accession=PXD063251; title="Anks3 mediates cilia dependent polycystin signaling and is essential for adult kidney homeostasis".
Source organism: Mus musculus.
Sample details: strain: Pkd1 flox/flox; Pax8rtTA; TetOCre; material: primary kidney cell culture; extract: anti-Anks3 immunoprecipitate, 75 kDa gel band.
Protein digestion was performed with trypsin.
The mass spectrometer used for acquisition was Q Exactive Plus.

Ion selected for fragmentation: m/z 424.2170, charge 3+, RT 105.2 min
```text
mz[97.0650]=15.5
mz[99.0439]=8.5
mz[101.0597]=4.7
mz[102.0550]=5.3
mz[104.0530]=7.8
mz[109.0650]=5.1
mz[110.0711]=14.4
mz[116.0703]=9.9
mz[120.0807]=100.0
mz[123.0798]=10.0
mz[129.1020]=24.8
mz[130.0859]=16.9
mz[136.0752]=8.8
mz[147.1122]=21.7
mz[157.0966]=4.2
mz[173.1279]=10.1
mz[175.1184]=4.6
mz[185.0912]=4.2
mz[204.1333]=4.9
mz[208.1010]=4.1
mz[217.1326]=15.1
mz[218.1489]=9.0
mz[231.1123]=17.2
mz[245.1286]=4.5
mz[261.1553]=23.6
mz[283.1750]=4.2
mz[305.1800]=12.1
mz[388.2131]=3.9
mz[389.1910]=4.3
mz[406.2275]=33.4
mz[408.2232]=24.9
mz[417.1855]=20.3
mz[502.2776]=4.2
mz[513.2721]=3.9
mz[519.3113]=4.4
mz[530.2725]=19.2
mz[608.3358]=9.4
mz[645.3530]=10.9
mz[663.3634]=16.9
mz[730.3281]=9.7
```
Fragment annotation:
147.1122,y1 +K
218.1489,y2 +A
305.1800,y3 +S
406.2275,y4 +T
519.3113,y5 +I
663.3634,y7 +GS
129.1020,y1-H2O
130.0859,y1-NH3
388.2131,y4-H2O
645.3530,y7-H2O
102.0550,a1
157.0966,internal SP-CO
185.0912,internal SP
217.1326,internal PF-CO
245.1286,internal PF
120.0807,immonium F
Suggested sequence: EFSPFGSITSAK (confident, 99%)
Error: +4.0 ppm | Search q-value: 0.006 | From protein: Polyadenylate-binding protein (Pabpc4, Q6PHQ9) | Residues: 313-324 | Neutral mass: 1269.629 Da | Residues the ladder does not order: E1-F5, G6-S7